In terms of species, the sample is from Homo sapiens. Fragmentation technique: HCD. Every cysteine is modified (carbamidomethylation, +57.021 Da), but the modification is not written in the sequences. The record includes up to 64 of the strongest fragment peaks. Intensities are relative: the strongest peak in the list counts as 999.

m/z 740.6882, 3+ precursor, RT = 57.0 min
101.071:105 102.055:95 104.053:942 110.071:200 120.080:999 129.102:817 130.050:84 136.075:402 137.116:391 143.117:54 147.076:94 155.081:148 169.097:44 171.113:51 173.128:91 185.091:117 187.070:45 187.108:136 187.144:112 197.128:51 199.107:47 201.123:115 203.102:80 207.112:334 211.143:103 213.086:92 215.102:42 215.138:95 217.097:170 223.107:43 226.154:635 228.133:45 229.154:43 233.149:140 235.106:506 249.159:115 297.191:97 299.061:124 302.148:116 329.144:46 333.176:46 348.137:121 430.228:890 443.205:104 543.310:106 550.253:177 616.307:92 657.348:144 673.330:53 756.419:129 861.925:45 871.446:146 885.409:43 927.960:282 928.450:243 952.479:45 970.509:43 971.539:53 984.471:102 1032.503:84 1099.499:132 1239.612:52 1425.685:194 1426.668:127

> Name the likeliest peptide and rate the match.
FSMPGFKGEGPDVDVNLPKAD
Estimated confidence: 0.99

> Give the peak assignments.
ion	m/z
imm E	102.06
imm M	104.05
imm F	120.08
int. PG	155.08
int. PD-CO	185.09
y2-H2O	187.07
int. DV-CO	187.11
a2	207.11
int. LP	211.14
int. PD	213.09
int. DV	215.10
b2-H2O	217.10
int. PK	226.15
int. NL	228.13
b2	235.11
int. PKA	297.19
int. PGF	302.15
int. DVN	329.14
y3	333.18
b3-H2O	348.14
y4	430.23
y5	543.31
int. PGFKGE	616.31
y6	657.35
y7	756.42
y8	871.45
y18++	927.96
y9	970.51
y19-H2O++	984.47
y12	1239.61
y14	1425.69

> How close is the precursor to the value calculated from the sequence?
The calculated m/z comes out at 740.6929, for an error of -6.3 ppm.

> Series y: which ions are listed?
y3, y4, y5, y6, y7, y8, y9, y12, y14 and y18.

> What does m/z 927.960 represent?
Assignment for m/z 927.960: y18++, i.e. the last 18 residues (PGFKGEGPDVDVNLPKAD), charge 2+.

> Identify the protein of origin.
Neuroblast differentiation-associated protein AHNAK (AHNAK, Q09666), residues 3030 to 3050.